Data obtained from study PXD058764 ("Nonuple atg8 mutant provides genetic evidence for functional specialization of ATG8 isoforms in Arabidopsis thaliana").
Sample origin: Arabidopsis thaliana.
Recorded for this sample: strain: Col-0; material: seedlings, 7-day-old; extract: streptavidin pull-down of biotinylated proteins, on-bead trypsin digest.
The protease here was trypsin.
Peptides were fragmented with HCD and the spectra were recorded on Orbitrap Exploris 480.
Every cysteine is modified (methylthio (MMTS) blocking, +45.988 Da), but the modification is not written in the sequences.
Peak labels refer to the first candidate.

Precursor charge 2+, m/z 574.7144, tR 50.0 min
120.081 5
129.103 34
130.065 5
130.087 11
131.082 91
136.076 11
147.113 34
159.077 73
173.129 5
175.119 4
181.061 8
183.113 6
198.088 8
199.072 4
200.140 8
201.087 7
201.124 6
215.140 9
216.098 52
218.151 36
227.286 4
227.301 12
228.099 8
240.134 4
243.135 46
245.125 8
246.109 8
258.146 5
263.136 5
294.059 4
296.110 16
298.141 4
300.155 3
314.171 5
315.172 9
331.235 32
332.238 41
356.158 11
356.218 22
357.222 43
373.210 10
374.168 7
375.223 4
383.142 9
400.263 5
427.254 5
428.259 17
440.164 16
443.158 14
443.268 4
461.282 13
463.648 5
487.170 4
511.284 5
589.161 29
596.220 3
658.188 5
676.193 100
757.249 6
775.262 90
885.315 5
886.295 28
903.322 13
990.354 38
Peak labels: y1-H2O+ (129.103) | y1-NH3+ (130.087) | a2+ (131.082) | y1+ (147.113) | b2+ (159.077) | int. SQ-H2O (198.088) | int. SQ (216.098) | b3-H2O+ (228.099) | b3+ (246.109) | int. SCG (294.059) | y2+ (296.110) | b4-H2O+ (356.158) | b4+ (374.168) | y3+ (383.142) | y4+ (440.164) | y8-H2O++ (443.158) | y9-NH3++ (487.170) | y5+ (589.161) | y6-H2O+ (658.188) | y6+ (676.193) | y7-H2O+ (757.249) | y7+ (775.262) | y8-H2O+ (885.315) | y8-NH3+ (886.295) | y8+ (903.322) | y9+ (990.354)
Best candidate: SASQVSCGSCK
Est. probability: 0.99
Molecular formula: C41H73N13O17S4; Monoisotopic mass: 1147.4130 Da; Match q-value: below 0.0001